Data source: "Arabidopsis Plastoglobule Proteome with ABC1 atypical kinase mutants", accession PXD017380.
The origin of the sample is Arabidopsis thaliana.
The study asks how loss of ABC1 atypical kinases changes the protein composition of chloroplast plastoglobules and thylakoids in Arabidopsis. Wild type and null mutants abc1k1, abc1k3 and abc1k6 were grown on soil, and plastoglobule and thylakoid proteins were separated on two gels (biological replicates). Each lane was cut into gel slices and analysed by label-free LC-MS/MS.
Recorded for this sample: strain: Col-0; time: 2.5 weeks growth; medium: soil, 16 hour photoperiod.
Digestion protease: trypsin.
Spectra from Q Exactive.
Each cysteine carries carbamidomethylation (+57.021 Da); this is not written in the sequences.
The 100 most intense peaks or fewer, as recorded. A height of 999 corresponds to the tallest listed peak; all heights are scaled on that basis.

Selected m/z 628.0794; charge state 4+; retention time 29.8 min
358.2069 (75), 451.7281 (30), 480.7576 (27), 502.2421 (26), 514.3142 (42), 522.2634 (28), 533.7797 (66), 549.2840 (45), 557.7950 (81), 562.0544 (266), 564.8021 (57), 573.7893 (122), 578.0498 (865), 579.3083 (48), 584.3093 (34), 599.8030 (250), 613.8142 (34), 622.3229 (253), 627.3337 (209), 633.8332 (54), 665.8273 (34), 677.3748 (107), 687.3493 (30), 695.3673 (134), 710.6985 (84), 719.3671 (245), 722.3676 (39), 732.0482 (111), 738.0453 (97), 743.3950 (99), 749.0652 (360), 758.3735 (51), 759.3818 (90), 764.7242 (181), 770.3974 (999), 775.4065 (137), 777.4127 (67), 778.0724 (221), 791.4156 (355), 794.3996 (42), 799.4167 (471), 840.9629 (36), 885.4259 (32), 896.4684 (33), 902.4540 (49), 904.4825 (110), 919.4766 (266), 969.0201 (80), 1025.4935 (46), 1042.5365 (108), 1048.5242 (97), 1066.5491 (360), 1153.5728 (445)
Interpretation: ISPEM(+15.99)KEKIGNLSFQNYRPNK 99%
Mods: oxidation on M5; Chemical formula: C110H177N31O34S; Calculated monoisotopic mass: 2508.2795 Da; Mass error: +3.6 ppm; Explained intensity: 60%; Bonds covered: 13 of 20; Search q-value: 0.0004; Residues the ladder does not order: E4-K6, E7-I9, G10-N11, P19-K21
Fragment assignments: y19(3+) 770.3974 | y19(4+) 578.0498 | y20(3+) 799.4167 | y9 1153.5728 | y8 1066.5491 | y6 791.4156 | y7 919.4766 | b11(2+) 622.3229 | y12(2+) 719.3671 | y15(2+) 904.4825 | y5 677.3748 | y18(3+) 738.0453 | y3 358.2069 | y8(2+) 533.7797 | y10(2+) 633.8332 | y7-NH3 902.4540 | y4 514.3142 | b13(2+) 722.3676 | b11-NH3(2+) 613.8142 | y7-NH3(2+) 451.7281